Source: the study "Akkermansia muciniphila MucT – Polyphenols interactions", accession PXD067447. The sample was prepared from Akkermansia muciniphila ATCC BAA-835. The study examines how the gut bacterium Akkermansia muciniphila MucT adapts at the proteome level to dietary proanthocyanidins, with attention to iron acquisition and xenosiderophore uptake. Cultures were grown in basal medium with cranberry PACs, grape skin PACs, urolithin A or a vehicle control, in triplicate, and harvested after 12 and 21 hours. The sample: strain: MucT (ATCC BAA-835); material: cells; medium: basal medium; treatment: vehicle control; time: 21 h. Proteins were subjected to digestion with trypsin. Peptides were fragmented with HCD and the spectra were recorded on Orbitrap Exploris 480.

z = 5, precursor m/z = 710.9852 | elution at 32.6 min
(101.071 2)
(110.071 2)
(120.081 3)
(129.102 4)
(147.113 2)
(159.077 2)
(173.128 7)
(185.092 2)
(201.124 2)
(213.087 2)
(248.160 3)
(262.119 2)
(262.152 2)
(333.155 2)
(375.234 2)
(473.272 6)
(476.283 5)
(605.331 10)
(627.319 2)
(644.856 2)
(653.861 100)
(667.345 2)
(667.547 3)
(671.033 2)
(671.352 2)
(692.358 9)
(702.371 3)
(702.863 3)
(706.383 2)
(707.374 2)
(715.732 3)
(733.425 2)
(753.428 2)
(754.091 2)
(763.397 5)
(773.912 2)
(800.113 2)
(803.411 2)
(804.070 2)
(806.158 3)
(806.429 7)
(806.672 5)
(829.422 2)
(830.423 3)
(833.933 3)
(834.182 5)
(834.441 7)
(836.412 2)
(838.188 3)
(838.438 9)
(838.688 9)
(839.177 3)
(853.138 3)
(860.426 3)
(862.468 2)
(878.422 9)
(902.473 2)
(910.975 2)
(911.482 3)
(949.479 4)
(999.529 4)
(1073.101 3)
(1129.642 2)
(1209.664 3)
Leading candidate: FNAVVNKIQELHDKGQPILIGTASVDASETLSR
Conf.: strong, 90%
Elemental formula: C155H256N44O51 | Calculated mass: 3549.8791 Da | Precursor mass error: +3.0 ppm | From protein: Protein translocase subunit SecA (secA, B2UPV6) | Residues: 608-640 | Protein's organism: Akkermansia muciniphila
Peak annotations: [(101.071, "Imm-Q"), (110.071, "Imm-H"), (120.081, "Imm-F"), (262.119, "b2"), (262.152, "y2"), (333.155, "b3"), (375.234, "y3"), (476.283, "y4"), (605.331, "y5"), (627.319, "b6-H2O"), (692.358, "y6"), (707.374, "precursor-H2O^5"), (715.732, "b19+++"), (753.428, "b20+++"), (763.397, "y7"), (838.438, "b15-H2O++"), (860.426, "y8-H2O"), (878.422, "y8"), (902.473, "b16-H2O++"), (911.482, "b16++"), (1073.101, "b19++"), (1129.642, "b20++")]